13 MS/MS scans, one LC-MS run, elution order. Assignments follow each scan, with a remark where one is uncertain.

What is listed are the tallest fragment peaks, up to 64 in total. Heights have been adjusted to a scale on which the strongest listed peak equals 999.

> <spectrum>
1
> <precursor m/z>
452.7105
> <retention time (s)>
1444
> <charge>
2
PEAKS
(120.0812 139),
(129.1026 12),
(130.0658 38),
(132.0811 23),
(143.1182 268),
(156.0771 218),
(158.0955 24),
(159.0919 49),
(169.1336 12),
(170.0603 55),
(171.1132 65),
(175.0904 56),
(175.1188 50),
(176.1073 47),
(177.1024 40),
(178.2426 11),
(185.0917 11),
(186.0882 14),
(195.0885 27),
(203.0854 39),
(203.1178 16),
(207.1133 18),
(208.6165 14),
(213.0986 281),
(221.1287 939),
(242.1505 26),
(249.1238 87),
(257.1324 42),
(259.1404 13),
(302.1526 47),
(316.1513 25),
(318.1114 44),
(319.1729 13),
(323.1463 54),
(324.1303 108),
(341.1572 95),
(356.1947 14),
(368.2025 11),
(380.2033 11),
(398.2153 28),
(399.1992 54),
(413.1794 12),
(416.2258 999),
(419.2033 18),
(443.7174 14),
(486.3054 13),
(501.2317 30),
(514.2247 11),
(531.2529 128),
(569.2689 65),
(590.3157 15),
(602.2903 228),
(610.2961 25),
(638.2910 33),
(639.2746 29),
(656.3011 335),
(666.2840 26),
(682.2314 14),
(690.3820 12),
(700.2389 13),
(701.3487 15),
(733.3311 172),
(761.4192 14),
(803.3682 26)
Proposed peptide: TFSDIQGH - confident
Formula: C39H57N11O14; Bond coverage: 6 of 7
Peak assignments: 156.0771 y1; 213.0986 y2; 341.1572 y3; 569.2689 y5; 656.3011 y6; 803.3682 y7; 249.1238 b2; 195.0885 y2-18; 323.1463 y3-18; 324.1303 y3-17; 638.2910 y6-18; 639.2746 y6-17; 221.1287 a2; 186.0882 int. QG; 242.1505 int. IQ; 316.1513 int. SDI; 120.0812 immonium F

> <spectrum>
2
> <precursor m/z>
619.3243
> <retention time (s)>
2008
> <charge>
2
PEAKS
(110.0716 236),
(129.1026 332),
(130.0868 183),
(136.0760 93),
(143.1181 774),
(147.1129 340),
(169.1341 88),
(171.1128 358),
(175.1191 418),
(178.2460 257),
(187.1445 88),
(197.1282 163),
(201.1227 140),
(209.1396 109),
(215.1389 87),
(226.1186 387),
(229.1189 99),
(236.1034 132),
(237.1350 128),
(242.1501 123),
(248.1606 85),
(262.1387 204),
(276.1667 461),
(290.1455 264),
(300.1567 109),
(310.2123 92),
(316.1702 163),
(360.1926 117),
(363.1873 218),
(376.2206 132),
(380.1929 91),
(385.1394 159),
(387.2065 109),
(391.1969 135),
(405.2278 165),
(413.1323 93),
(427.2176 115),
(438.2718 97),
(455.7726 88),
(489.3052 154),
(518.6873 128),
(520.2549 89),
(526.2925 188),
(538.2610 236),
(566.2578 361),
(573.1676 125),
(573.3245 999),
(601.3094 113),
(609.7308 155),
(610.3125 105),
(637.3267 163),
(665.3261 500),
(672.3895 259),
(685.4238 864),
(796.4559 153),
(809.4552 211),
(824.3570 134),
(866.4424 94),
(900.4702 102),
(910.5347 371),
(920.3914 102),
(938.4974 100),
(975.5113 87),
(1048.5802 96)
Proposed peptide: ADLEHVPLTDK - confident
Formula: C54H88N14O19; Bond coverage: 8 of 10
Peak assignments: 147.1129 y1; 262.1387 y2; 363.1873 y3; 573.3245 y5; 672.3895 y6; 809.4552 y7; 405.2278 y7(2+); 938.4974 y8; 526.2925 y9(2+); 300.1567 b3; 566.2578 b5; 665.3261 b6; 129.1026 y1-18; 130.0868 y1-17; 538.2610 a5; 637.3267 a6; 610.3125 precursor-18(2+); 310.2123 int. VPL; 380.1929 int. LEH; 427.2176 int. PLTD; 110.0716 immonium H

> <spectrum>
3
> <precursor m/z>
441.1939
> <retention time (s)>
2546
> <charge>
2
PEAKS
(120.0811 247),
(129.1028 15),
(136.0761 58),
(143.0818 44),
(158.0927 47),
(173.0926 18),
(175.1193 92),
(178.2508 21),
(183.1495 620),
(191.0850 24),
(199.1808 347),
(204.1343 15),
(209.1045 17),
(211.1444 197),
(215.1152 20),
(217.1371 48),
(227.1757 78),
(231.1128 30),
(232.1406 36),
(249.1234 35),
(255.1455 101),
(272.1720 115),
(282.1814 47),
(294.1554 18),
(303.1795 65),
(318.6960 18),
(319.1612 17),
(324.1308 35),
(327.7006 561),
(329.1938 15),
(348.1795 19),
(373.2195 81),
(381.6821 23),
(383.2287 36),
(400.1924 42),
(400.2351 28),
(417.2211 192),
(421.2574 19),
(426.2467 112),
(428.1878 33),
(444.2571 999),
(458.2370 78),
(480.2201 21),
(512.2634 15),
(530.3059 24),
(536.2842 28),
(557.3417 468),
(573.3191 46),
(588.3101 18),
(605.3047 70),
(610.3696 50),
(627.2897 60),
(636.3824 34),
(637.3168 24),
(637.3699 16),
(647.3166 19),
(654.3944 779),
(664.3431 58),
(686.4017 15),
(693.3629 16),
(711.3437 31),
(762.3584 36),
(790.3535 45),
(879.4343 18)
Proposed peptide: unknown

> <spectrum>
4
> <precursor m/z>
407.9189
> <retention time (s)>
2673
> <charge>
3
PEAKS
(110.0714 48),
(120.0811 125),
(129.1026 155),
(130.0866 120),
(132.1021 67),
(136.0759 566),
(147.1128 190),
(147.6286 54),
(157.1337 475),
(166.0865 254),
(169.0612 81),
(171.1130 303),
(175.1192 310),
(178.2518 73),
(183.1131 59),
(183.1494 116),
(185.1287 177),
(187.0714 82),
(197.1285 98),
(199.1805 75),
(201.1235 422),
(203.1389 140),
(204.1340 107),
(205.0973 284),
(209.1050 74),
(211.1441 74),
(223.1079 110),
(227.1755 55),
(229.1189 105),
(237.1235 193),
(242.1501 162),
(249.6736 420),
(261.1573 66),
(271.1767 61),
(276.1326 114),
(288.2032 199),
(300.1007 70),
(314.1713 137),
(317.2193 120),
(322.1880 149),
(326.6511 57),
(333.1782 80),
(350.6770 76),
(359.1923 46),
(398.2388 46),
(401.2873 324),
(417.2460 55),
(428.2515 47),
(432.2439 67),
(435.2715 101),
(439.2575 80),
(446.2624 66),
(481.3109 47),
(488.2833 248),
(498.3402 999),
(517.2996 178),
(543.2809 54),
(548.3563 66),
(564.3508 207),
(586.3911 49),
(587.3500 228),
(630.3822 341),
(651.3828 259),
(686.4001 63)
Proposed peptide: AHIIILQVGEK at M+1 - probable
Formula: C56H97N15O15; Bond coverage: 7 of 10
Peak assignments: 147.1128 y1; 333.1782 y3; 432.2439 y4; 209.1050 b2; 322.1880 b3; 435.2715 b4; 548.3563 b5; 129.1026 y1-18; 130.0866 y1-17; 543.2809 y5-17; 110.0714 immonium H

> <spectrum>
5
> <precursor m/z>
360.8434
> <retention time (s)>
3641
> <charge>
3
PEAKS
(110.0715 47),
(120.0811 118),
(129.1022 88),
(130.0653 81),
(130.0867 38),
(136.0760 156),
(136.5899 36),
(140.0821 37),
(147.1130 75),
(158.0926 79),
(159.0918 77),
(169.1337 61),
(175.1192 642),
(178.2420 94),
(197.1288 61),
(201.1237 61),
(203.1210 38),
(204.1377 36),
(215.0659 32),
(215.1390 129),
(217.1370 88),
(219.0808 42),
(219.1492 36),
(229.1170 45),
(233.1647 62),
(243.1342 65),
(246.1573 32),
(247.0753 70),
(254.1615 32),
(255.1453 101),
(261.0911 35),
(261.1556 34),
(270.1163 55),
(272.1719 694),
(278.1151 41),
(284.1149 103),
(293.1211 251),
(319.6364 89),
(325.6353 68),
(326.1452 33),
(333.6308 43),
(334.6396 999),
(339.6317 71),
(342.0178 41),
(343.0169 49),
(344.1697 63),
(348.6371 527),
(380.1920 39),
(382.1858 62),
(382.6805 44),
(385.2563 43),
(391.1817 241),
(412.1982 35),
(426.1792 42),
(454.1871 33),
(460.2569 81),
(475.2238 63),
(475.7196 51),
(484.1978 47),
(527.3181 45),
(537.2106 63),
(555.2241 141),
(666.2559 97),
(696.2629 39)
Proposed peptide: AWIASEIPR and a calcium ion in place of two protons (+37.947 Da), position not fixed by the fragments - probable
Peak assignments: 175.1192 y1; 272.1719 y2; 136.5899 y2(2+); 385.2563 y3; 696.2629 b6; 158.0926 y1-17; 254.1615 y2-18; 255.1453 y2-17; 159.0918 immonium W

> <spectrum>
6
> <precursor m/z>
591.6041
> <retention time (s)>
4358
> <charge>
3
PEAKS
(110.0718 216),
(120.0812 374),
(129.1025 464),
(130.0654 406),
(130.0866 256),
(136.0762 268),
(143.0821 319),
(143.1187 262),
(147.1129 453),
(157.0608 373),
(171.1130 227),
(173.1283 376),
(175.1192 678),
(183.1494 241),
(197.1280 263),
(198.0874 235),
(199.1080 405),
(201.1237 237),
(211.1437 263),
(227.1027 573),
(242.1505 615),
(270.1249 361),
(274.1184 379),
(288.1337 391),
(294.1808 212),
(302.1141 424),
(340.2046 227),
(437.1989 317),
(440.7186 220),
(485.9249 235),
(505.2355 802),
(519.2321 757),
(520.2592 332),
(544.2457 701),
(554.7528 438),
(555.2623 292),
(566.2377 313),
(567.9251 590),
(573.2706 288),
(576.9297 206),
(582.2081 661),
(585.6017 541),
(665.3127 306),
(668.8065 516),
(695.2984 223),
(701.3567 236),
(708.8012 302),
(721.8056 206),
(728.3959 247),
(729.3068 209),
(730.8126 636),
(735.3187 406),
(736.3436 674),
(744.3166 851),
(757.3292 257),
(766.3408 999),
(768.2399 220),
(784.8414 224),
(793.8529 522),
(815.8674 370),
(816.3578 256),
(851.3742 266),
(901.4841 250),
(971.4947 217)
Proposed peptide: AAVAALTGSQEAVEMMR, carrying a calcium ion in place of two protons (+37.947 Da) at an undetermined site - probable
Peak assignments: 175.1192 y1; 437.1989 y3; 566.2377 y4; 665.3127 y5; 736.3436 y6; 695.2984 y12(2+); 730.8126 y13(2+); 766.3408 y14(2+); 815.8674 y15(2+); 544.2457 y15(3+); 851.3742 y16(2+); 567.9251 y16(3+); 143.0821 b2; 242.1505 b3; 721.8056 y13-18(2+); 757.3292 y14-18(2+); 585.6017 precursor-18(3+)

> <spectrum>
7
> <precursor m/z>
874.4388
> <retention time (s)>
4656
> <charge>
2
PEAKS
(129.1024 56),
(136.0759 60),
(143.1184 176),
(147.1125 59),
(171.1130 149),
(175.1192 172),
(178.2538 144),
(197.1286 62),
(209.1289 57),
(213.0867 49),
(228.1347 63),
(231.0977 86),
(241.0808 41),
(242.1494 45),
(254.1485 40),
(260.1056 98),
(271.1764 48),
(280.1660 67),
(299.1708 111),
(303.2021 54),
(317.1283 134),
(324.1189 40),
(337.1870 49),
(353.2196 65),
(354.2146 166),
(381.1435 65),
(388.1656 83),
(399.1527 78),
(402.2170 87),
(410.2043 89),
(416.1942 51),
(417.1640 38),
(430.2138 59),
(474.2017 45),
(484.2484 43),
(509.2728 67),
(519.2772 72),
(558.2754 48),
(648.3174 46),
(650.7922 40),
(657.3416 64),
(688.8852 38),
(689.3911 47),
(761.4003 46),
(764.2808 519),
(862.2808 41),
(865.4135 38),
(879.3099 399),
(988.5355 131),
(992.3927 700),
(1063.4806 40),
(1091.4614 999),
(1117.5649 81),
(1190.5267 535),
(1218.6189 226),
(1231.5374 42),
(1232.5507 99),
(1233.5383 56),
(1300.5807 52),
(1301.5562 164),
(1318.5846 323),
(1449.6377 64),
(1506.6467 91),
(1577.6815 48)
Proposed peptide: EETGITELNLESEGVK - probable
Formula: C73H122N18O31; Bond coverage: 9 of 15
Peak assignments: 147.1125 y1; 303.2021 y3; 519.2772 y5; 648.3174 y6; 761.4003 y7; 988.5355 y9; 1117.5649 y10; 1218.6189 y11; 417.1640 b4; 129.1024 y1-18; 657.3416 y12-18(2+); 241.0808 b2-18; 399.1527 b4-18; 231.0977 a2

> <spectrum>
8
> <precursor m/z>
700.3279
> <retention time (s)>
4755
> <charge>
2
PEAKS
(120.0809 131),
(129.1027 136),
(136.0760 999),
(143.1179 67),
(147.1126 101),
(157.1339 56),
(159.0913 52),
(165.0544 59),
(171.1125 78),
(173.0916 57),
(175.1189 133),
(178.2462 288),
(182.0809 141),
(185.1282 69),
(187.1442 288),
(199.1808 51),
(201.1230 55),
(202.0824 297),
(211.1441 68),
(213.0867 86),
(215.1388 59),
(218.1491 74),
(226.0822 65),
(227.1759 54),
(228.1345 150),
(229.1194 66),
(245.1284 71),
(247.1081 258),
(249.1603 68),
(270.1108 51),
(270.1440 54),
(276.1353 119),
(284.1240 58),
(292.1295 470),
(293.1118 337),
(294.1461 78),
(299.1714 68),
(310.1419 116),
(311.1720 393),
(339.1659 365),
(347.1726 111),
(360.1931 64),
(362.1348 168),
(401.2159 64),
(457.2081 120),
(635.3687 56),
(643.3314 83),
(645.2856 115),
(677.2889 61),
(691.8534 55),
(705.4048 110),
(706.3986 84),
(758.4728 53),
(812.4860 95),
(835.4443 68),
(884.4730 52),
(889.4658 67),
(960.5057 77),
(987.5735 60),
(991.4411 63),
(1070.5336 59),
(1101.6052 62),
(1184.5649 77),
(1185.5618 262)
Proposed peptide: SNIDSGAFQAVQY - probable
Formula: C61H90N16O22; Bond coverage: 5 of 12
Peak assignments: 182.0809 y1; 310.1419 y2; 202.0824 b2; 645.2856 b7; 991.4411 b10; 292.1295 y2-18; 293.1118 y2-17; 276.1353 int. GAF; 299.1714 int. QAV; 347.1726 int. AFQ; 120.0809 immonium F; 136.0760 immonium Y

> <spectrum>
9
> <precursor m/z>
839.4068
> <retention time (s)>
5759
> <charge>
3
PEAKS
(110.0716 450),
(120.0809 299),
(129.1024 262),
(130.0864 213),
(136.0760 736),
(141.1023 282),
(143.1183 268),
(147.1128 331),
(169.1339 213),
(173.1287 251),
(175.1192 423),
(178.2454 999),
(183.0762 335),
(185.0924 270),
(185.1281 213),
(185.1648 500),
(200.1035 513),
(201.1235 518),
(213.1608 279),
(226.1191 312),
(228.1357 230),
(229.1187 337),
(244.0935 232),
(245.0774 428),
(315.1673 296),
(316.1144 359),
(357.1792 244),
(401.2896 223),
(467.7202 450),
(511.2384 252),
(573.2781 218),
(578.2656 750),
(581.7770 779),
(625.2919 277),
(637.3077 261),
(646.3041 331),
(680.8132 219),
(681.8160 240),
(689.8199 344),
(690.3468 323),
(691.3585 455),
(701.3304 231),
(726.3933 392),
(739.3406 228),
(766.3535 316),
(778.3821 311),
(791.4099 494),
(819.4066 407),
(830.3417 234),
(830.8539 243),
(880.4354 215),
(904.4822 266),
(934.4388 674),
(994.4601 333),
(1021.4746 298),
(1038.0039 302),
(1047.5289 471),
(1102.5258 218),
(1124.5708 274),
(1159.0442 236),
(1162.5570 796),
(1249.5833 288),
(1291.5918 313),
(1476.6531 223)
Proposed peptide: AQLEGQQLDSQTAGYLTAMAQAAK with a sodium ion in place of a proton (+21.982 Da) (unlocalised) - possible
Peak assignments: 147.1128 y1; 690.3468 y7; 791.4099 y8; 904.4822 y9; 1124.5708 y11; 1038.0039 y20(2+); 1102.5258 y21(2+); 1159.0442 y22(2+); 200.1035 b2; 129.1024 y1-18; 130.0864 y1-17; 201.1235 y2-17; 183.0762 b2-17; 136.0760 immonium Y

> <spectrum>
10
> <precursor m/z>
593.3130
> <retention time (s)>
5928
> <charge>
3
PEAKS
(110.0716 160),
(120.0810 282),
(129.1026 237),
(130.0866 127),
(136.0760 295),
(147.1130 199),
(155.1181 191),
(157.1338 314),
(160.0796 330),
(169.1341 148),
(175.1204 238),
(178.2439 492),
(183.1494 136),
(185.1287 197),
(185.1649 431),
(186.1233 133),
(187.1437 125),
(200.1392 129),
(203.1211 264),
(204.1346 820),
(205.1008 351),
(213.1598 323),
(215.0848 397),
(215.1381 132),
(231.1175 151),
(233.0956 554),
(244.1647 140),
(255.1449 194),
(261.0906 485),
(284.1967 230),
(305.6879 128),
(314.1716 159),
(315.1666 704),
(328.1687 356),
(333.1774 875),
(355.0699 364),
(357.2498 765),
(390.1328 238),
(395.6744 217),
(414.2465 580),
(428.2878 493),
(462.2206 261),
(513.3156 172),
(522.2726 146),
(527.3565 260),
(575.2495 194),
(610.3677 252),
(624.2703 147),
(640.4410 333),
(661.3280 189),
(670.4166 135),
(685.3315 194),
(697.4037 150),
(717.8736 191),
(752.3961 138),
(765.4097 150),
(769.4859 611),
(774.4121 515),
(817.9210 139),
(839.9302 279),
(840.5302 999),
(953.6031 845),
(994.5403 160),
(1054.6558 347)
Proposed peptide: VMLLGIAGTAPLEEGIR with a calcium ion in place of two protons (+37.947 Da); the site is not settled - unlikely
Peak assignments: 175.1204 y1; 661.3280 y13(2+); 717.8736 y14(2+); 774.4121 y15(2+); 839.9302 y16(2+); 231.1175 b2; 765.4097 y15-18(2+); 203.1211 a2

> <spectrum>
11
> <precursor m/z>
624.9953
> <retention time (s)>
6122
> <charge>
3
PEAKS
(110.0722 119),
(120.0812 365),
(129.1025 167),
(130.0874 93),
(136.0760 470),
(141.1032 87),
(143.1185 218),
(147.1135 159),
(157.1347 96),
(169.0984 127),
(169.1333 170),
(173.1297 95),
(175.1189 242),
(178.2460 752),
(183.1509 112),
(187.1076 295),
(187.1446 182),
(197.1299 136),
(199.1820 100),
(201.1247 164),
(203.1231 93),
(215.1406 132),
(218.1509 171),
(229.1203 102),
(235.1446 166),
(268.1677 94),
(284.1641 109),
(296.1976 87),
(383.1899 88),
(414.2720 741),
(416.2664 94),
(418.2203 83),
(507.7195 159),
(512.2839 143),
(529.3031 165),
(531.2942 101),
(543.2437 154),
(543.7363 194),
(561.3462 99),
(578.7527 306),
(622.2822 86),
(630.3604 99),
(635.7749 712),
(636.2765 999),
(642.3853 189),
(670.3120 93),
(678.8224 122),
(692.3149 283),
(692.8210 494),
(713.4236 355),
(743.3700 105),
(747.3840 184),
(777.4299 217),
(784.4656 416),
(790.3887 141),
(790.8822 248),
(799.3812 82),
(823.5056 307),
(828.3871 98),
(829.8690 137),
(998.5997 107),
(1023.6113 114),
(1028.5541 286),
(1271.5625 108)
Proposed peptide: MVEVGNITPAISLEGWR at M+1 - possible
Peak assignments: 175.1189 y1; 418.2203 y3; 747.3840 y6; 1028.5541 y9; 743.3700 b7; 203.1231 a2

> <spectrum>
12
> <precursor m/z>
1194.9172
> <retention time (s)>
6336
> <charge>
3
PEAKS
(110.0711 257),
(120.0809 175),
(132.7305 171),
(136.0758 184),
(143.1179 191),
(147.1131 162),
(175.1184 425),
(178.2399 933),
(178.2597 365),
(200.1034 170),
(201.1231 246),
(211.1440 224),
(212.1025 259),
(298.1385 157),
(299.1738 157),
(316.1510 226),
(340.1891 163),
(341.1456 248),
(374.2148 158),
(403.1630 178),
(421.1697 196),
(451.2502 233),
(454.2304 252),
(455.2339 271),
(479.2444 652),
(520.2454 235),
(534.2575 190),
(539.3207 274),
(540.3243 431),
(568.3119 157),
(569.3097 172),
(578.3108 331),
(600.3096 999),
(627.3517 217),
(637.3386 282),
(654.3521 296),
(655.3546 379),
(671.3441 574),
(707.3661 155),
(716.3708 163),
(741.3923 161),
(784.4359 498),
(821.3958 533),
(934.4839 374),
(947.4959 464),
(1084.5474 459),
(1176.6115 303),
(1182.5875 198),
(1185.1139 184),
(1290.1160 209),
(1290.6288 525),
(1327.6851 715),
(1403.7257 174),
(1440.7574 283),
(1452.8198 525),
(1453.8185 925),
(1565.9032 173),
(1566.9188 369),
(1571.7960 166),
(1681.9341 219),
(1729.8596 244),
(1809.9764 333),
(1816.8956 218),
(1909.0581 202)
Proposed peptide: VTDFGIAQAVSEVTMSQSGTMIGSVHYLAPEQAR at M+2 - possible; else VTDFGIAQ(deam)AVSEVTMSQSGTMIGSVHYLAPEQAR at M+1 - unlikely
Peak assignments, taking the likeliest candidate: 175.1184 y1; 374.2148 y3; 600.3096 y5; 671.3441 y6; 784.4359 y7; 947.4959 y8; 1084.5474 y9; 1327.6851 y12; 1440.7574 y13; 1571.7960 y14; 1729.8596 y16; 1816.8956 y17; 1290.1160 y24(2+); 201.1231 b2; 316.1510 b3; 520.2454 b5; 298.1385 b3-18; 299.1738 int. QAV; 421.1697 int. TDFG; 110.0711 immonium H; 120.0809 immonium F; 136.0758 immonium Y; 1290.6288 y24(2+) iso1

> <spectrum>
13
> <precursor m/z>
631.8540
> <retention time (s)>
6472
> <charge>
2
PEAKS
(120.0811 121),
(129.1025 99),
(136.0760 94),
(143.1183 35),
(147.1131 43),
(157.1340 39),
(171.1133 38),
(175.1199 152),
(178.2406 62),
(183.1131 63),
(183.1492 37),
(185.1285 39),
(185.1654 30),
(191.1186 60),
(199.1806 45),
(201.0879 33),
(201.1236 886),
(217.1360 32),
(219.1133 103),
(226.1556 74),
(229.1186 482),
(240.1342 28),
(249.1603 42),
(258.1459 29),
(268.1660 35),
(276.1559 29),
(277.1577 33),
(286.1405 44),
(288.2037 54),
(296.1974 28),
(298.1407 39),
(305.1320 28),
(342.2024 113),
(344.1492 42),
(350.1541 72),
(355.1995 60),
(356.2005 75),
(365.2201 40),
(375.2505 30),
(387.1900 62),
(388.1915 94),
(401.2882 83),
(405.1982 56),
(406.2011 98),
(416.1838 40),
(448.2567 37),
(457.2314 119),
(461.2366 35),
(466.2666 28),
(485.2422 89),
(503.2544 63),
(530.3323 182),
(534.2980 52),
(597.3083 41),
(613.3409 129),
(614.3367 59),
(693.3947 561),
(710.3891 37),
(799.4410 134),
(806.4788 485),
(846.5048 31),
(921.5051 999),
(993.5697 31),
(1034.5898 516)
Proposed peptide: DLLDLYELLR - confident
Formula: C58H95N13O18; Bond coverage: 8 of 9
Peak assignments: 175.1199 y1; 288.2037 y2; 401.2882 y3; 530.3323 y4; 693.3947 y5; 806.4788 y6; 921.5051 y7; 1034.5898 y8; 229.1186 b2; 342.2024 b3; 457.2314 b4; 201.1236 a2; 249.1603 int. LY-28; 277.1577 int. LY; 406.2011 int. LYE; 136.0760 immonium Y

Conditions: Derived from Moorella thermoacetica ATCC 39073. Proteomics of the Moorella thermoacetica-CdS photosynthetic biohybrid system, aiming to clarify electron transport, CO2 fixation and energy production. Sample conditions: strain: ATCC 39073. The digestion used trypsin. Recorded with HCD fragmentation (instrument: Orbitrap Fusion Lumos).